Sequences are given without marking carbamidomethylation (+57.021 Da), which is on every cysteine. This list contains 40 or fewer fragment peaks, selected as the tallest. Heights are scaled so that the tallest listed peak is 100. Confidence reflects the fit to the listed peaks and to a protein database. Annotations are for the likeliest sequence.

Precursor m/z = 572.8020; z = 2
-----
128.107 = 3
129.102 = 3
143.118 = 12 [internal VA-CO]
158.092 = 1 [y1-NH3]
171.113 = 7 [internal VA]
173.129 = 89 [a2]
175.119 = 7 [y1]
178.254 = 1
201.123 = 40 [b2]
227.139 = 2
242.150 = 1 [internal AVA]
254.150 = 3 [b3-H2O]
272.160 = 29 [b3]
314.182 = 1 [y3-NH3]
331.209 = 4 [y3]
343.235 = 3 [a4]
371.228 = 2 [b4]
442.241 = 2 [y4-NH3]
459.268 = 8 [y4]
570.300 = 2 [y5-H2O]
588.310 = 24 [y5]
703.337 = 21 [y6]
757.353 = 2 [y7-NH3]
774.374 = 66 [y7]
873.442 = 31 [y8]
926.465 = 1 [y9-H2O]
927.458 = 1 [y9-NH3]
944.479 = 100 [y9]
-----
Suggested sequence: TVAVADEQGVR
Conf.: 99%
PTMs: none | Precursor neutral mass: 1143.589 Da | Residues whose order the peaks leave open: T1-V2, G9-V10

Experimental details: Organism: Moorella thermoacetica ATCC 39073. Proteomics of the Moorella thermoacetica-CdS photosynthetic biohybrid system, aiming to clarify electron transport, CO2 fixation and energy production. The sample: strain: ATCC 39073. Proteins were proteolysed with trypsin. Tandem mass spectra were obtained on Orbitrap Fusion Lumos by means of HCD fragmentation.